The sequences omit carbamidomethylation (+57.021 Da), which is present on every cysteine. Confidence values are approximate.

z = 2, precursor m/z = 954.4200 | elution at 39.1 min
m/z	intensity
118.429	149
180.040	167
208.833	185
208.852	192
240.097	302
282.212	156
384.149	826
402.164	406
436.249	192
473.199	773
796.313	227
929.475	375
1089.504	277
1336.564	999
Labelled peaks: y13 1336.564; b4-H2O 384.149; b5 473.199; b4 402.164; y10 929.475; b2-H2O 240.097; y11 1089.504
Proposed sequence: (+42.01)-SQSGAVSCCPGATNGSLGR (highly likely)
Mods: acetylation on the N-terminus
Chemical formula: C73H122N26O30S2
Calculated mass: 1906.8262 Da
Matched intensity: 76%
Bonds covered: 5 of 18
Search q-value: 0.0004
From protein: Epidermal growth factor receptor kinase substrate 8-like protein 2 (EPS8L2, Q9H6S3)
Protein positions: 2-20
Residues whose order the peaks leave open: S1-G4, S7-C8, P10-R19

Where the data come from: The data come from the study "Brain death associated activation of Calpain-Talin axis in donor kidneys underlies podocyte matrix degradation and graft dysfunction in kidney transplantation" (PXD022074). The sample originates from Homo sapiens. Sample details: run type: fraction series; material: kidney cortex biopsy, pooled; fraction: gel slice 09. The protein sample was treated with trypsin for digestion. The spectra were recorded on Q Exactive HF.